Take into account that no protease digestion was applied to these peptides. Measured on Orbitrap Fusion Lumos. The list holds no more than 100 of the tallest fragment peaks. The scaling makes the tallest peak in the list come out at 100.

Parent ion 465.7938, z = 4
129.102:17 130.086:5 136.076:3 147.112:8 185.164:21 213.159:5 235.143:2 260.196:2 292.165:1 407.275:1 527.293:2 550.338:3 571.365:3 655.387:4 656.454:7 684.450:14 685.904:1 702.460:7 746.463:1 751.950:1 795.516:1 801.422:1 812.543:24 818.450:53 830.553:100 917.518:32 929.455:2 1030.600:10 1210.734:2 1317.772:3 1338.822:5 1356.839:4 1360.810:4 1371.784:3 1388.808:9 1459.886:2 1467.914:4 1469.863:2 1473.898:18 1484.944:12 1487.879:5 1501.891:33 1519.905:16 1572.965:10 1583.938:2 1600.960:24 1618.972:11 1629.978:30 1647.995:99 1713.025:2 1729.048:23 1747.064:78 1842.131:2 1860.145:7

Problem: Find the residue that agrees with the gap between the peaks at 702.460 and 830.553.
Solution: Peak-to-peak difference 128.093; matches lysine (K), residue mass 128.095.

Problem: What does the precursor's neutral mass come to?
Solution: Result 1859.146 Da; calc: (m/z − 1.00728) × 4.

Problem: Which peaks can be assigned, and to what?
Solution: 147.112 y1; 260.196 y2; 702.460 y6; 830.553 y7; 1356.839 y12; 1484.944 y13; 1647.995 y14; 1747.064 y15; 213.159 b2; 1030.600 b9; 1600.960 b14; 129.102 y1-18; 130.086 y1-17; 684.450 y6-18; 812.543 y7-18; 1338.822 y12-18; 1467.914 y13-17; 1629.978 y14-18; 1729.048 y15-18; 1583.938 b14-17; 185.164 a2; 1572.965 a14; 1860.145 precursor; 292.165 internal-YK; 136.076 imm(Y)

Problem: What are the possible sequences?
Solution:
#1 IVYKIRAADKRSKALK [very high, 99%]

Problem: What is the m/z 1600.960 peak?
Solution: m/z 1600.960 corresponds to b14, i.e. the first 14 residues (IVYKIRAADKRSKA), charge 1+.